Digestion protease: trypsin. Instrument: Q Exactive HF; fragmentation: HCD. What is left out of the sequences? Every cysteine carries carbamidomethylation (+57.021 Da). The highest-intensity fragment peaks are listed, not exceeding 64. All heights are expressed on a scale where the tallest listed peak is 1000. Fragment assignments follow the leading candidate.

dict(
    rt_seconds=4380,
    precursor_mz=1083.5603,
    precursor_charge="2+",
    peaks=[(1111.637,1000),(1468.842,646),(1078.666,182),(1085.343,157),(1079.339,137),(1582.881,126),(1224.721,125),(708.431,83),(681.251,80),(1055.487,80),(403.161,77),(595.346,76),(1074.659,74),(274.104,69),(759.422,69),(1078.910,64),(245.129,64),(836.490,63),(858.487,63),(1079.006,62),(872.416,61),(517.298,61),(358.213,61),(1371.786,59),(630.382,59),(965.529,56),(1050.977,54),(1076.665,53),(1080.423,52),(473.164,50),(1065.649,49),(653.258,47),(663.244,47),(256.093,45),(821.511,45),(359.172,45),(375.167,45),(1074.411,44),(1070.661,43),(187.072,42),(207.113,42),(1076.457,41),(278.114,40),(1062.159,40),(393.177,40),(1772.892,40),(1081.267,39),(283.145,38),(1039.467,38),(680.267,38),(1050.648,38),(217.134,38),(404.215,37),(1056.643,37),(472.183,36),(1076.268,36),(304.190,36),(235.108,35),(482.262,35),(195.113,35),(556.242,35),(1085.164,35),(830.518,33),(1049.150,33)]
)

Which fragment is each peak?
{"y3": 404.22, "y4": 517.30, "y5": 630.38, "y6": 759.42, "y7": 858.49, "y10": 1111.64, "y11": 1224.72, "y12": 1371.79, "y13": 1468.84, "y14": 1582.88, "b2": 187.07, "b3": 274.10, "b9": 1055.49, "b3-H2O": 256.09, "b4-H2O": 403.16, "b6-H2O": 680.27, "b6-NH3": 681.25, "internal SF-CO": 207.11, "internal PF-CO": 217.13, "internal SF": 235.11, "internal PF": 245.13, "internal YN": 278.11, "internal PFL": 358.21, "internal NPF": 359.17, "internal YNP": 375.17, "internal PGVVE": 482.26, "internal PGVVEL": 595.35}

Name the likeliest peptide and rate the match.
GESFYNPFLPGVVELLQEK (99%)

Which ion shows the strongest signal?
The ion observed at m/z 1111.637 is y10. It represents the last 10 residues (PGVVELLQEK), charge 1+.

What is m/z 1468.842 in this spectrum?
You are looking at y13 at m/z 1468.842, which corresponds to the last 13 residues (PFLPGVVELLQEK), charge 1+.